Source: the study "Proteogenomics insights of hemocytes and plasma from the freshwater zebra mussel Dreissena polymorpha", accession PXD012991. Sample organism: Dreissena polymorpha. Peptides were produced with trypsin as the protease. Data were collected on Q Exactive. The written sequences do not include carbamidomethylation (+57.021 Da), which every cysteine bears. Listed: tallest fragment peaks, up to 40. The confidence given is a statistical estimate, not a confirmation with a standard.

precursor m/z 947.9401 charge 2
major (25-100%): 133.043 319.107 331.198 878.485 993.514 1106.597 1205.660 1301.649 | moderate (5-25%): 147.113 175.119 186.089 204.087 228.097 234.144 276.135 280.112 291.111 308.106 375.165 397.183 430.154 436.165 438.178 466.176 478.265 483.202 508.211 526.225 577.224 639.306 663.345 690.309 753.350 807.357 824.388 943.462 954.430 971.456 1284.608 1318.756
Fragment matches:
y1 147.113
y2 234.144
y3 331.198
y4 478.265
y6 663.345
y12 1301.649
b3 319.107
b4 466.176
a3 291.111
a4 438.178
internal QPGN 397.183
internal CFQ 436.165
internal PGNQE 526.225
internal PGNQEI 639.306
C(cam) immonium 133.043
Peptide matches:
* TGCFQPGNQEINAFPSK | 0.99
Modified residues: only the fixed ones; Formula: C82H123N23O27S; Calculated mass: 1893.8679 Da; Mass error: -1.2 ppm; Matched intensity: 51%; Bonds covered: 8 of 16; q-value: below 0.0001; Source protein: Uncharacterized protein (DPMN_162994, A0A9D4EVX8); Protein's organism: Dreissena polymorpha; Precursor neutral mass: 1893.866 Da; Stretches of unproven order: T1-C3, P6-I11, N12-A13